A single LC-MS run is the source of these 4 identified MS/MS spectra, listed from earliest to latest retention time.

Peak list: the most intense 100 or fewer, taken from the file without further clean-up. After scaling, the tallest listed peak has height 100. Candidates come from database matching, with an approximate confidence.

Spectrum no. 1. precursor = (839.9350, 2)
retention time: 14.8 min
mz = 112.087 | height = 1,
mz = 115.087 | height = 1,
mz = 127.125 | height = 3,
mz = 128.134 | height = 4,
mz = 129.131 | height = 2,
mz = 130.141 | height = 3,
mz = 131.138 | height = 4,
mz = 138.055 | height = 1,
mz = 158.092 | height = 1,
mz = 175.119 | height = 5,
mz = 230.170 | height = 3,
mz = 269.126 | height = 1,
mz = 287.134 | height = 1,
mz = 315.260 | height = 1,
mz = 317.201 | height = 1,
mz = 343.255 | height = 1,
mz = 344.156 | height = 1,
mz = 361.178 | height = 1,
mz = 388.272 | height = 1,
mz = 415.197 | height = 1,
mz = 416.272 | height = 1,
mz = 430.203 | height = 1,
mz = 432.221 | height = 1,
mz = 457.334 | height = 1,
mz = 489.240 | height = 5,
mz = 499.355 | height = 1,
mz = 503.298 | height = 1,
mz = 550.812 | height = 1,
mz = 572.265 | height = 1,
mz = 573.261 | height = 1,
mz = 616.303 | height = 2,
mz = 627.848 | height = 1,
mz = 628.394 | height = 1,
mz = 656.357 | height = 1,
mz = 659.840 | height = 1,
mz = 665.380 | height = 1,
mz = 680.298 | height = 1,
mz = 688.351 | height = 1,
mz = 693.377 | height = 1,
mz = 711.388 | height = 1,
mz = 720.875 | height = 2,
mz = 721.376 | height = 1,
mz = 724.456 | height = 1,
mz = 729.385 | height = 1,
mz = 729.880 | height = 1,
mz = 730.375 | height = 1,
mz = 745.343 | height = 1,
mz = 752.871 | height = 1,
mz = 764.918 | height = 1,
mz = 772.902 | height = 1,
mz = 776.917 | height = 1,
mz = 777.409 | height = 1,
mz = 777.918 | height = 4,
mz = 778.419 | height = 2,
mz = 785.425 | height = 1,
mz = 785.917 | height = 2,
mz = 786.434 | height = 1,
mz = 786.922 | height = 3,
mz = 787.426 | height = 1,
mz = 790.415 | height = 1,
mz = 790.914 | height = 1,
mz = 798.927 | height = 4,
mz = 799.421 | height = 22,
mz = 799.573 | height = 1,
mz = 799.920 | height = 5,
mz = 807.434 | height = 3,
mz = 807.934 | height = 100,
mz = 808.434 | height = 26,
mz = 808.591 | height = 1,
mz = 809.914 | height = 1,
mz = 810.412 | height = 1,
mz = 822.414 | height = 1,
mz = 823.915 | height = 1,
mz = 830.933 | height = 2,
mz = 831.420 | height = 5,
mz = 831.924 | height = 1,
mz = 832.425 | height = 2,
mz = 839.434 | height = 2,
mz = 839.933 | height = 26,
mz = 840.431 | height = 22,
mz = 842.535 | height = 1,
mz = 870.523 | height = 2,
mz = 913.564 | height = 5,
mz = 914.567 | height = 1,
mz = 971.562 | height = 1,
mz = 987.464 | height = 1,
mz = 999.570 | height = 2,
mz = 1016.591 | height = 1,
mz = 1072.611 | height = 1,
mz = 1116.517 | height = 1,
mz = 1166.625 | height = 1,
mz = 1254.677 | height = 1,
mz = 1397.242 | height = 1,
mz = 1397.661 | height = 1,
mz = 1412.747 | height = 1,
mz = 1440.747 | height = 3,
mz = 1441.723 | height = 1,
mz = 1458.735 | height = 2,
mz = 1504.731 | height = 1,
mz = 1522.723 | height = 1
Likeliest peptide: (+229.16)-IRELEETM(+15.99)AGER
Estimated probability: 0.90
Share of listed intensity explained: 71%
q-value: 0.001
Annotation:
y1: 175.119
y3: 361.178
y4: 432.221
y6: 680.298
b1: 343.255
b2: 499.355
b3: 628.394
b5: 870.523
b6: 999.570
b7^2+: 550.812
b9^2+: 659.840
b10^2+: 688.351
b11: 1504.731
b11^2+: 752.871
y1-NH3: 158.092
y2-NH3: 287.134
y3-NH3: 344.156
y4-NH3: 415.197
y6-CH4SO: 616.303
y7-CH4SO: 745.343
y10-CH4SO: 1116.517
b4-NH3: 724.456
b11-CH4SO: 1440.747
a1: 315.260
a5: 842.535
p-CH4SO^2+: 807.934
p-H2O^2+: 830.933
p-NH3^2+: 831.420
p^2+: 839.933
imm(R-NH3): 112.087
intact tag: 230.170
reporter: 127.125
reporter: 128.134
reporter: 129.131
reporter: 130.141
reporter: 131.138
p-CH4SO^2+ iso1: 808.434
p-NH3^2+ iso1: 831.924
p-NH3^2+ iso2: 832.425
p^2+ iso1: 840.431

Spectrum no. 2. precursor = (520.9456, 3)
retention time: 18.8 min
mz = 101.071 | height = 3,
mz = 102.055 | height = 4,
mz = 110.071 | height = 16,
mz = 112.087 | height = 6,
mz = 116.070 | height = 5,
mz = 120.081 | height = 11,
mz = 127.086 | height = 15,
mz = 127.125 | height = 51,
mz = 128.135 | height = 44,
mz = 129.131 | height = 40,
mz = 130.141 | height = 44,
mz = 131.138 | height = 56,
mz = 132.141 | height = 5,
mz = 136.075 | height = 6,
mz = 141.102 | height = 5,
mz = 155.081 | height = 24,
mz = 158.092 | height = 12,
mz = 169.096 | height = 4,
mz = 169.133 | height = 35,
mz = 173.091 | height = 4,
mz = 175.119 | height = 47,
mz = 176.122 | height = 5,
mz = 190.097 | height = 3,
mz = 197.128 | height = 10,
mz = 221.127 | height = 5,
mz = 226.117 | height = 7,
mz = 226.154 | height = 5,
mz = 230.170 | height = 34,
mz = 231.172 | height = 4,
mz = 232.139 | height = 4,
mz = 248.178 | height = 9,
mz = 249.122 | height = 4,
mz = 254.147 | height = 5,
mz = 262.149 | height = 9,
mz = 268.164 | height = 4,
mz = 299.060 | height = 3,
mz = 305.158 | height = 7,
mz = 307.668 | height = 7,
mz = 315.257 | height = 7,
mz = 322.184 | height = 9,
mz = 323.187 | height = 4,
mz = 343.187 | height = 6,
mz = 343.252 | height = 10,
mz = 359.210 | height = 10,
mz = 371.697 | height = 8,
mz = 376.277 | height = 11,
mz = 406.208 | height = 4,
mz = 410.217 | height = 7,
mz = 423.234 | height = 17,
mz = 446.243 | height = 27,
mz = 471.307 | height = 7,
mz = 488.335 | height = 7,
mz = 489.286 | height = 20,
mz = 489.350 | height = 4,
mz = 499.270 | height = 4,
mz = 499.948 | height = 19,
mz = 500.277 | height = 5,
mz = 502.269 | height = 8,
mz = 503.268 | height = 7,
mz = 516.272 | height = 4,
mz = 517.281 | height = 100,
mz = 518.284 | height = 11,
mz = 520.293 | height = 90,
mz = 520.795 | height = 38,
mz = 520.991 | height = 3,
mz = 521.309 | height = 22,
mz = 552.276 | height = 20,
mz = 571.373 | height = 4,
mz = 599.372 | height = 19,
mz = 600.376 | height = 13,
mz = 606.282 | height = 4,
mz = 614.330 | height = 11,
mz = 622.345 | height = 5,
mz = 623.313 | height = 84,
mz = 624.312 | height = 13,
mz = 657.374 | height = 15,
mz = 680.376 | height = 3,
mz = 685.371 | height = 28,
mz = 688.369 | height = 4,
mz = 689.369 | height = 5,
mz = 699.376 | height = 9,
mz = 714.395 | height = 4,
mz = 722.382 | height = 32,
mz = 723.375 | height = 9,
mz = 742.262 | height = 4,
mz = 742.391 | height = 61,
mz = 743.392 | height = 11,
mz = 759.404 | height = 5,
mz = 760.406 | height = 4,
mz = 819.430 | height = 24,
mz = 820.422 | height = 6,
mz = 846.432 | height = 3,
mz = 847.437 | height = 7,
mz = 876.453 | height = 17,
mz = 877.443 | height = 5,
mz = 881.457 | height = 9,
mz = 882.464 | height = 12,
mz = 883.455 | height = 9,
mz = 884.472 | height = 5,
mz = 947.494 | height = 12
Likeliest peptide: (+229.16)-ESAPAGPVAETFR
Estimated probability: 0.99
Share of listed intensity explained: 69%
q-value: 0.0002
Annotation:
y1: 175.119
y2: 322.184
y3: 423.234
y4: 552.276
y5: 623.313
y6: 722.382
y7: 819.430
y7^2+: 410.217
y8: 876.453
y9: 947.494
b1: 359.210
b2: 446.243
b3: 517.281
b4: 614.330
b5: 685.371
b6: 742.391
y1-NH3: 158.092
y2-NH3: 305.158
y3-NH3: 406.208
y5-NH3: 606.282
b3-H2O: 499.270
a3: 489.286
a5: 657.374
a6: 714.395
int(GP-CO): 127.086
int(AP-CO): 141.102
int(GP): 155.081
int(AP): 169.096
int(PV-CO): 169.133
int(PV): 197.128
int(TF-CO): 221.127
int(PAG): 226.117
int(TF): 249.122
int(GPV): 254.147
int(PVA): 268.164
imm(E): 102.055
imm(R-NH3): 112.087
imm(F): 120.081
intact tag: 230.170
reporter: 127.125
reporter: 128.135
reporter: 129.131
reporter: 130.141
reporter: 131.138
reporter iso1: 132.141
y1 iso1: 176.122
intact tag iso1: 231.172
y2 iso1: 323.187
b3 iso1: 518.284
y5 iso1: 624.312
b6 iso1: 743.392

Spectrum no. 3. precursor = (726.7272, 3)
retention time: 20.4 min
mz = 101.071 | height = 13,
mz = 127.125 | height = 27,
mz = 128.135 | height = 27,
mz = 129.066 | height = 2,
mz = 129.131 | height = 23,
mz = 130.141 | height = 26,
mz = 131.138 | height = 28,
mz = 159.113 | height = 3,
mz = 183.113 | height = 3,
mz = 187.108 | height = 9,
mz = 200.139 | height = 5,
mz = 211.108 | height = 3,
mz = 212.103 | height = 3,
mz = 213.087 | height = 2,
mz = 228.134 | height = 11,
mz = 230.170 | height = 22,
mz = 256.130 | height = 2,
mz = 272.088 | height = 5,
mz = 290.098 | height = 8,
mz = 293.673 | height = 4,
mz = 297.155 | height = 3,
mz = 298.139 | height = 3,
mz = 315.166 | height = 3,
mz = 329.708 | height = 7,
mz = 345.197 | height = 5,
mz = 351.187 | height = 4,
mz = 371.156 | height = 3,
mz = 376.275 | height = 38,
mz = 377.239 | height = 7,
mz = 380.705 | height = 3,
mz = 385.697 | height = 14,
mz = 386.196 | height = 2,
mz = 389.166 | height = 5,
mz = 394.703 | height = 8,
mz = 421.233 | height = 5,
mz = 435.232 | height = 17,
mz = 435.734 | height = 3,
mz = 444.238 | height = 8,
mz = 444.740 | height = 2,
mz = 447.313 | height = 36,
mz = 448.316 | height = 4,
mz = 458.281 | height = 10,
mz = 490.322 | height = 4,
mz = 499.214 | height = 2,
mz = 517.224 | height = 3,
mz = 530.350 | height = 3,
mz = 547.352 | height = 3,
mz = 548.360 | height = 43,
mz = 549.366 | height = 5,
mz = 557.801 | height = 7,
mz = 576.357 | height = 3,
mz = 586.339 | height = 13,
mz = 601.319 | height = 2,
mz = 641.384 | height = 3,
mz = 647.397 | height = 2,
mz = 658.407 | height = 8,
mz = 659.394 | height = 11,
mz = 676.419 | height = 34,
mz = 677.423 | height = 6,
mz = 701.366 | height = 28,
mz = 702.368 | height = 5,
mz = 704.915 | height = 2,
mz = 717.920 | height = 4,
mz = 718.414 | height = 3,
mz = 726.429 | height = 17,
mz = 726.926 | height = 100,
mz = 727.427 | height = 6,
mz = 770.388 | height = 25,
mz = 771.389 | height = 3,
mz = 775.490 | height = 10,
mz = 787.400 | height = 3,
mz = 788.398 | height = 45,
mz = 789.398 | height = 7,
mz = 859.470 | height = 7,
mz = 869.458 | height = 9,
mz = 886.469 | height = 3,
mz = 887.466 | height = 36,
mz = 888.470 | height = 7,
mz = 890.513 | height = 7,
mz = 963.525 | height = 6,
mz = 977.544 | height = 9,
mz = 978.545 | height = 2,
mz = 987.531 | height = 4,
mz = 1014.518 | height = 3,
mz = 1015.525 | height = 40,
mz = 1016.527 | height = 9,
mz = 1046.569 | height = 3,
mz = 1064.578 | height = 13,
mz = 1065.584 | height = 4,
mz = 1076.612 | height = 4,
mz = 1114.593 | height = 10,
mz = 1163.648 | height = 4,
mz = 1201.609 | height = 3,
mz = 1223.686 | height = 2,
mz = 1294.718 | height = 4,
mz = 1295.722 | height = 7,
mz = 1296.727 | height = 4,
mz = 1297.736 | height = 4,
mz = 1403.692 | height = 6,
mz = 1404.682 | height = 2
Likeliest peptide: (+229.16)-DIQDSVQVSSDVQTAK(+229.16)
Estimated probability: 0.99
Share of listed intensity explained: 71%
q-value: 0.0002
Annotation:
y1: 376.275
y2: 447.313
y3: 548.360
y4: 676.419
y5: 775.490
y6: 890.513
y7: 977.544
y8: 1064.578
y9: 1163.648
b1: 345.197
b2: 458.281
b3: 586.339
b4: 701.366
b5: 788.398
b6: 887.466
b7: 1015.525
b8: 1114.593
b11: 1403.692
y3-H2O: 530.350
y4-H2O: 658.407
y4-NH3: 659.394
y4-H2O^2+: 329.708
y8-H2O: 1046.569
b5-H2O: 770.388
b6-H2O: 869.458
a6: 859.470
a7: 987.531
int(SV-CO): 159.113
int(SV): 187.108
int(VQ-CO): 200.139
int(VQ): 228.134
int(SSD-H2O): 272.088
int(SSD): 290.098
int(SVQ-H2O): 297.155
int(SVQ): 315.166
int(VSSD): 389.166
imm(Q): 101.071
intact tag: 230.170
reporter: 127.125
reporter: 128.135
reporter: 129.131
reporter: 130.141
reporter: 131.138
y2 iso1: 448.316
y3 iso1: 549.366
y4 iso1: 677.423
b4 iso1: 702.368
b5-H2O iso1: 771.389
b5 iso1: 789.398
b6 iso1: 888.470
y7 iso1: 978.545
b7 iso1: 1016.527
y8 iso1: 1065.584

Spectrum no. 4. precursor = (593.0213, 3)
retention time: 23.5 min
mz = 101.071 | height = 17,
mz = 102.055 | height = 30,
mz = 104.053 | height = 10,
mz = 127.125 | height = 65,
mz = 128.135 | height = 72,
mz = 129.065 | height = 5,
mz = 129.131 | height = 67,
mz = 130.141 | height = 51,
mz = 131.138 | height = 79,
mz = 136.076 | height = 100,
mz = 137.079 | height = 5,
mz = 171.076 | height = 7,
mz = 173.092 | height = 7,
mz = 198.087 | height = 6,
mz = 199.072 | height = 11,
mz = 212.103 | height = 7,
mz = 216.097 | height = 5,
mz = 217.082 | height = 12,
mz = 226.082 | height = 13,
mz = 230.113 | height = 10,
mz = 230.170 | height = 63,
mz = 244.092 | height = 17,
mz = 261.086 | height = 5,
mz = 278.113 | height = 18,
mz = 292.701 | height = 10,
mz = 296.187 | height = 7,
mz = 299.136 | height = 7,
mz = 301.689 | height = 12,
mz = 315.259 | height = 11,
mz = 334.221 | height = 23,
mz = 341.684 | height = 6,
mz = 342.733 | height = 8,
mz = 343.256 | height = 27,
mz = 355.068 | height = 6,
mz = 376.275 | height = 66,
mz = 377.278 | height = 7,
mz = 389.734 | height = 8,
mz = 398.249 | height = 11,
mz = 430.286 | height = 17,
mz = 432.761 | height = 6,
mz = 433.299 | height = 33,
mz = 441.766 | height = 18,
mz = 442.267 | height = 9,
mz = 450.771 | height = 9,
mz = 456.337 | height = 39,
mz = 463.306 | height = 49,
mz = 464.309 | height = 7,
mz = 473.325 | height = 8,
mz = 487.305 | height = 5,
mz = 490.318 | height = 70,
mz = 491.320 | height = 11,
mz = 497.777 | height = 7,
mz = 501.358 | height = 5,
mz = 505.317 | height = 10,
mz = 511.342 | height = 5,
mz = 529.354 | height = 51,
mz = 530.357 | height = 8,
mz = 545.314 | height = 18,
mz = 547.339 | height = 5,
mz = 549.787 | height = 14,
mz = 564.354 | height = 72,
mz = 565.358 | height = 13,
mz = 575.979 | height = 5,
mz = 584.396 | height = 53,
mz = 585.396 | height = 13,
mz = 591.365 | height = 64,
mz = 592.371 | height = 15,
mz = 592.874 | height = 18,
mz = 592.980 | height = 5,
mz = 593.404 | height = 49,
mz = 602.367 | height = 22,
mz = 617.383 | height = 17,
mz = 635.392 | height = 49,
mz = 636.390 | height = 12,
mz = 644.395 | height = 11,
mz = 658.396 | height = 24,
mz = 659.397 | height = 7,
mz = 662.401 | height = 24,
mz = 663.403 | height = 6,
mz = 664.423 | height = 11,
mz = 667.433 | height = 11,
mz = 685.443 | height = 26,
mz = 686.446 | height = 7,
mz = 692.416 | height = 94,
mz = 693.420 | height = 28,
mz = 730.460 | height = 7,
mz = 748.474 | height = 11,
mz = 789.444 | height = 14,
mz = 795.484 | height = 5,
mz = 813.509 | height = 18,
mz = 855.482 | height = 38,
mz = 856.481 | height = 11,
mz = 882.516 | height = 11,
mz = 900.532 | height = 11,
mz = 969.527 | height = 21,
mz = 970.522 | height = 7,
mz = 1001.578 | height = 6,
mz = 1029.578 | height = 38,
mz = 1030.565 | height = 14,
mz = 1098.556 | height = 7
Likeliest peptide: (+229.16)-LLQTQSELATSK(+229.16)
Estimated probability: 0.99
Share of listed intensity explained: 47%
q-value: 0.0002
Annotation:
y1: 376.275
y2: 463.306
y3: 564.354
y4: 635.392
y5: 748.474
b1: 343.256
b2: 456.337
b3: 584.396
b4: 685.443
b5: 813.509
b6: 900.532
b7: 1029.578
y4-H2O: 617.383
y5-H2O: 730.460
b4-H2O: 667.433
b5-H2O: 795.484
b6-H2O: 882.516
a1: 315.259
a7: 1001.578
imm(Q): 101.071
imm(E): 102.055
intact tag: 230.170
reporter: 127.125
reporter: 128.135
reporter: 129.131
reporter: 130.141
reporter: 131.138
y1 iso1: 377.278
y2 iso1: 464.309
y3 iso1: 565.358
b3 iso1: 585.396
y4 iso1: 636.390
b4 iso1: 686.446

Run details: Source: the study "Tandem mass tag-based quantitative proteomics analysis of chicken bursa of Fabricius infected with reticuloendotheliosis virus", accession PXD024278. Sample species: Gallus gallus. Sample conditions: strain: specific-pathogen-free chicken; material: bursa of Fabricius; fraction: 5. Digestion of the proteins employed trypsin. Data were collected with HCD fragmentation on Q Exactive Plus.